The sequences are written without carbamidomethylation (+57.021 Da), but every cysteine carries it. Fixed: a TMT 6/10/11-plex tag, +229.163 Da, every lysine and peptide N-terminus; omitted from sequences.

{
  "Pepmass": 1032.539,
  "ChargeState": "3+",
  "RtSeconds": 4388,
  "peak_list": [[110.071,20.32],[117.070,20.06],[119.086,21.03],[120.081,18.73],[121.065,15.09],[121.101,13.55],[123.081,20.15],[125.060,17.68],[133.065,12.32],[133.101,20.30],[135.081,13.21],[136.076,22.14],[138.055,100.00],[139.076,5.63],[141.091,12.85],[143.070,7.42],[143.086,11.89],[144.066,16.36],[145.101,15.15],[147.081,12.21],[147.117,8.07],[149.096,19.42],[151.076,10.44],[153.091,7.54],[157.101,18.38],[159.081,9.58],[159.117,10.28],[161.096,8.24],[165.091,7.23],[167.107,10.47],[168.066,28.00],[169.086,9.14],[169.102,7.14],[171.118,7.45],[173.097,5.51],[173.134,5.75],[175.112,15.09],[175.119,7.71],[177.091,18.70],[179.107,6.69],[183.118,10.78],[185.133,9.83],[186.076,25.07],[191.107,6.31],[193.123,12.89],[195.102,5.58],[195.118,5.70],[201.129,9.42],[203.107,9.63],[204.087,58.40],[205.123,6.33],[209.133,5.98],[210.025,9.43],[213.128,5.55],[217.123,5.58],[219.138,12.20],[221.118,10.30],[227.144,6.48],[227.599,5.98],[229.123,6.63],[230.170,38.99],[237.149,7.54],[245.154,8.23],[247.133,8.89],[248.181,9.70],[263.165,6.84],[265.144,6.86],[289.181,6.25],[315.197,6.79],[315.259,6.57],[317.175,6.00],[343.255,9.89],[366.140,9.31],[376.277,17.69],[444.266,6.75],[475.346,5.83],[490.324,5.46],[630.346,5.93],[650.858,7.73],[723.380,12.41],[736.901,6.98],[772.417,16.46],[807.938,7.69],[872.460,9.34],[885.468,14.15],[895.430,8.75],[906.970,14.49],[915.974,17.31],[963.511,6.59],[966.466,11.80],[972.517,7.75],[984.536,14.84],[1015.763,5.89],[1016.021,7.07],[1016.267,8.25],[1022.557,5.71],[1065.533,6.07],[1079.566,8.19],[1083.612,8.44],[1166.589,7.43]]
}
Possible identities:
* RTGPAATTLSDTAAAESLVDSSEVTVIGF - 0.85
Elemental formula: C130[13C]4H220N33[15N]O49
Intensity explained: 14%
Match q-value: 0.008
Peak labels: immonium F 120.081, tag ion 230.170, b11++ 650.858, b13++ 736.901, b14++ 772.417, b15++ 807.938, b16++ 872.460, b17-H2O++ 906.970, b17++ 915.974, b18-H2O++ 963.511, b18++ 972.517, b20++ 1079.566, b22++ 1166.589

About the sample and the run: The sample derives from Mus musculus. This study builds a tissue-resolved N-glycoproteome and proteome atlas of adult male and female C57BL/6N mice across 19 tissues to find sex-linked glycosylation differences. For each tissue, digests from five male and five female mice plus a pooled reference were TMT11plex-labelled, then analysed as HILIC-enriched glycopeptide and unenriched peptide fractions. Recorded for this sample: strain: C57BL/6N; material: small intestine; extract: glycopeptide enriched (ZIC-HILIC); sex: 5 male and 5 female mice plus pooled reference in one TMT set. Digestion of the proteins employed trypsin. How were the spectra acquired? On Orbitrap Exploris 240, using HCD.